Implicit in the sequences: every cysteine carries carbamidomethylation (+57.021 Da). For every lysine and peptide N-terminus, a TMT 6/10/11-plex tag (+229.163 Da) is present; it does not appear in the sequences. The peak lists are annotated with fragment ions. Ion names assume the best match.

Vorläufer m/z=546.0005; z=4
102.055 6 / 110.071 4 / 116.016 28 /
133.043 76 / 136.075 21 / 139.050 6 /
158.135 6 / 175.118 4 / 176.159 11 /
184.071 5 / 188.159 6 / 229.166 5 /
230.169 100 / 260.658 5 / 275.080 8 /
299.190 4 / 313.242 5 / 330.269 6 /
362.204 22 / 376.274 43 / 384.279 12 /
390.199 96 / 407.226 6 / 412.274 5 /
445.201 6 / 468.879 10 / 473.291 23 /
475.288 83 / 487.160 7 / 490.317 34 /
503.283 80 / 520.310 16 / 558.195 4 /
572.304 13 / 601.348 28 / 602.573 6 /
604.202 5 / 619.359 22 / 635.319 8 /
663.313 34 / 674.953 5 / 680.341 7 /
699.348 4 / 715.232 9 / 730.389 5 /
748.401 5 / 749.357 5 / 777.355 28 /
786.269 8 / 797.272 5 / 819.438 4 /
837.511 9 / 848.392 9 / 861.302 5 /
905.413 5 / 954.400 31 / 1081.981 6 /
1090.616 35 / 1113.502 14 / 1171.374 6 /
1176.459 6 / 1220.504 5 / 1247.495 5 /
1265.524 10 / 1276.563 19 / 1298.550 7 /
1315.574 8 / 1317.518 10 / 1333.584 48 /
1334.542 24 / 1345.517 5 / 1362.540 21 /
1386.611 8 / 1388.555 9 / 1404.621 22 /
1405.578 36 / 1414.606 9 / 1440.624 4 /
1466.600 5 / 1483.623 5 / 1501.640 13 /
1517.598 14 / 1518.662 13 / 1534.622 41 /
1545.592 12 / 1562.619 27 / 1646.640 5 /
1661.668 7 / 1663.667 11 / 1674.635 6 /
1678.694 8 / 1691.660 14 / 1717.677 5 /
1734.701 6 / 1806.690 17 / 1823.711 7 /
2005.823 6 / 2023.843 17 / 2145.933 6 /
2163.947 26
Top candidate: unidentified
Measured neutral mass: 2179.973 Da

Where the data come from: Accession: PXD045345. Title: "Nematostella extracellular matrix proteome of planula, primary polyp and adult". Sample: Nematostella vectensis. The sample: material: decellularized mesoglea (extracellular matrix). Cleavage enzyme: trypsin. Run on Q Exactive.